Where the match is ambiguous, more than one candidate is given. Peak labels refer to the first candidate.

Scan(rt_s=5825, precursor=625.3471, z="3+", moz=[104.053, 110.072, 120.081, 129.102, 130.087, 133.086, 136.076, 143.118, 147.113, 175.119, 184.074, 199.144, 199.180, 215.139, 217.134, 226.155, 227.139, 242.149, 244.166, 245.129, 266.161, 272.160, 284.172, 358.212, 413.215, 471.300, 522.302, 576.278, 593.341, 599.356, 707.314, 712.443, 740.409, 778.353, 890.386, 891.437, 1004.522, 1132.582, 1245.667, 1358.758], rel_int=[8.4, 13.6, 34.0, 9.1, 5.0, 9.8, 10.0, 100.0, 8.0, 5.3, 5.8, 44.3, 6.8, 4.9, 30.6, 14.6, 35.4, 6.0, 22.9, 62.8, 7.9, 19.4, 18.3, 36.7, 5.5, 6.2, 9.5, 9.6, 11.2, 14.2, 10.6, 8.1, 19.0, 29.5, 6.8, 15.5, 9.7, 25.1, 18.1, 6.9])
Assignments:
  147.113 y1 +K
  284.172 y2 +H
  413.215 y3 +E
  576.278 y4 +Y
  707.314 y5 +M
  778.353 y6 +A
  891.437 y7 +I
  1004.522 y8 +L
  1132.582 y10 +GA
  1245.667 y11 +L
  1358.758 y12 +I
  272.160 b2 +(+57.02)-LT
  129.102 y1-H2O
  130.087 y1-NH3
  266.161 y2-H2O
  143.118 a1
  244.166 a2
  217.134 int(PF-CO)
  242.149 int(LGA)
  245.129 int(PF)
  358.212 int(PFI)
  599.356 int(PFILGA)
  104.053 imm M
  110.072 imm H
  120.081 imm F
  136.076 imm Y
Possible sequences:
* (+57.02)-LTPFILGALIAMYEHK: medium
Precursor neutral mass: 1873.019 Da

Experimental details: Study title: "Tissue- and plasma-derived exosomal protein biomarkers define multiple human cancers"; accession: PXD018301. Species in the dataset: Homo sapiens and Mus musculus. Proteolysis was carried out with trypsin. Which fragmentation method? HCD.